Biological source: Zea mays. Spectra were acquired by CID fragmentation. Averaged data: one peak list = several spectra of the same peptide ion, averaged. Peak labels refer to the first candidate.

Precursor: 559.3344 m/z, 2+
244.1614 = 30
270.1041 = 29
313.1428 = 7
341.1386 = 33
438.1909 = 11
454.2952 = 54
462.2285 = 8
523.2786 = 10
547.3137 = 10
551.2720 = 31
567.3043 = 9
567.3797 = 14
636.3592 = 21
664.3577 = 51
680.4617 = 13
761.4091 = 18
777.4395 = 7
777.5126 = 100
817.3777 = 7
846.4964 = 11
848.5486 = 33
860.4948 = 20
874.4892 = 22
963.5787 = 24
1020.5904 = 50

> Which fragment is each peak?
- 244.1614: y(2)
- 270.1041: b(3)
- 313.1428: a(4)
- 341.1386: b(4)
- 438.1909: b(5)
- 454.2952: y(4)
- 523.2786: a(6)
- 551.2720: b(6)
- 567.3797: y(5)
- 636.3592: a(7)
- 664.3577: b(7)
- 680.4617: y(6)
- 761.4091: b(8)
- 777.5126: y(7)
- 846.4964: a(9)
- 848.5486: y(8)
- 874.4892: b(9)
- 963.5787: y(9)
- 1020.5904: y(10)

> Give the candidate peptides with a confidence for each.
1. PGDAPLLPLPK (very strong, 99%)